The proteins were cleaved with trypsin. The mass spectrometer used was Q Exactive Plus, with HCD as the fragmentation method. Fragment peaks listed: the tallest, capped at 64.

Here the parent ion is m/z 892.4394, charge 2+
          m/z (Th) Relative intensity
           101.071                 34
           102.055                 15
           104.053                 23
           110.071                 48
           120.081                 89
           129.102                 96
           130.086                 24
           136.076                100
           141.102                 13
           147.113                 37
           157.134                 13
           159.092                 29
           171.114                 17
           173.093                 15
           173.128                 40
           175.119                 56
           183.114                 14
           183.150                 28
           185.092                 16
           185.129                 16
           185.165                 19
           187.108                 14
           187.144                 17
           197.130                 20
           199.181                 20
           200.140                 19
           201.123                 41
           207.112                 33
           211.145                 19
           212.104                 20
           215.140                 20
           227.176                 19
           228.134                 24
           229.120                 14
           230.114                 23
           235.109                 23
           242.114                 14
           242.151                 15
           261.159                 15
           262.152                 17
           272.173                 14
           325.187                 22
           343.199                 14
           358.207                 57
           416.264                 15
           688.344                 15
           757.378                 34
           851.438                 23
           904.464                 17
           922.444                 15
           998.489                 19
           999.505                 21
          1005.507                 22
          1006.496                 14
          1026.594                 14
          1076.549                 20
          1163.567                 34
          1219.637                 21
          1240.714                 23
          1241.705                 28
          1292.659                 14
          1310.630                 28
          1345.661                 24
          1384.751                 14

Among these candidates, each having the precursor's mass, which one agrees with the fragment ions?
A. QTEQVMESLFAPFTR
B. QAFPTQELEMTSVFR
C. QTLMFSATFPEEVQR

QTLMFSATFPEEVQR, listed as C. In terms of matched b and y ions, the counts are 2 for A, 1 for B and 9 for C.

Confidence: 0.99
Peak labels: 101.071 (a1); 102.055 (imm. E); 104.053 (imm. M); 120.081 (imm. F); 175.119 (y1); 212.104 (b2-H2O); 230.114 (b2); 325.187 (b3-H2O); 343.199 (b3); 757.378 (y6); 904.464 (y7); 1005.507 (y8); 1076.549 (y9); 1163.567 (y10); 1310.630 (y11)